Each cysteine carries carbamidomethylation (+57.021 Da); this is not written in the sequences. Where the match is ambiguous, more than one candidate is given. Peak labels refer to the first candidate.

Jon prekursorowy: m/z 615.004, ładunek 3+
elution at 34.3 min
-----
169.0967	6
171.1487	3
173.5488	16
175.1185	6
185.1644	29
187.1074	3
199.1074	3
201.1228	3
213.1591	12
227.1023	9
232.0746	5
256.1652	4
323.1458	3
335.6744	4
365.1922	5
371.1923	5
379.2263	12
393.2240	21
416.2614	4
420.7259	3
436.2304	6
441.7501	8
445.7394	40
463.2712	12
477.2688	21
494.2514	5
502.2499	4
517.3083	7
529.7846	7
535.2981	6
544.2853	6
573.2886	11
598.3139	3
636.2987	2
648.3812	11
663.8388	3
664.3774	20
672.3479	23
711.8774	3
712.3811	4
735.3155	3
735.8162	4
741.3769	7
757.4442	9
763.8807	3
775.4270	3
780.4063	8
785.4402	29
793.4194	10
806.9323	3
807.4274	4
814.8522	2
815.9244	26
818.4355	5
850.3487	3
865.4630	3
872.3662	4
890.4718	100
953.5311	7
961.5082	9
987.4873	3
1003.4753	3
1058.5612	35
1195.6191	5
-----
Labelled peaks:
* 175.12 = y1 +R
* 416.26 = y4 +AAV
* 517.31 = y5 +T
* 664.38 = y6 +F
* 793.42 = y7 +E
* 890.47 = y8 +P
* 445.74 = y8++
* 961.51 = y9 +A
* 1058.56 = y10 +P
* 529.78 = y10++
* 1195.62 = y11 +H
* 598.31 = y11++
* 711.88 = y13++ +NL
* 780.41 = y14++ +H
* 815.92 = y15++ +A
* 544.29 = y15+++
* 865.46 = y16++ +V
* 213.16 = b2 +LV
* 535.30 = b5 +AHN
* 648.38 = b6 +L
* 785.44 = b7 +H
* 393.22 = b7++
* 441.75 = b8++ +P
* 953.53 = b9 +A
* 477.27 = b9++
* 741.38 = b14-NH3++
* 185.16 = a2
* 757.44 = a7
* 169.10 = int PA
* 199.11 = int PE-CO
* 227.10 = int PE
* 323.15 = int AHN
* 365.19 = int HNL
* 436.23 = int AHNL
* 502.25 = int HNLH
* 712.38 = y13++ isotope
Rank 1: LVAHNLHPAPEFTAAVR
Est. probability: 0.99
Could also be: nothing close
Backbone bonds with an ion: 14 of 16 | Protein: 2'-5'-oligoadenylate synthase 3 (Oas3, Q8VI93) | Taxon: Mus musculus | Neutral mass: 1841.990 Da

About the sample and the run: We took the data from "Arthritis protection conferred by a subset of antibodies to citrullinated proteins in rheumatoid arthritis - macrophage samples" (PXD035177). The analysed material came from Mus musculus. The study tests whether monoclonal anti-citrullinated protein antibodies from rheumatoid arthritis patients are pathogenic or protective in mouse arthritis models. For this dataset, proteins from LPS-stimulated mouse macrophages were immunoprecipitated with biotinylated monoclonal antibodies (E4, the L2 antibody and the E4 mutant) to compare which proteins each antibody binds. Experimental condition: material: macrophage protein extract; treatment: LPS stimulation overnight; dose: 500 ng/ml LPS; extract: immunoprecipitation with biotinylated monoclonal antibody. Cleaved with trypsin. Recorded with HCD fragmentation (instrument: Orbitrap Fusion Lumos).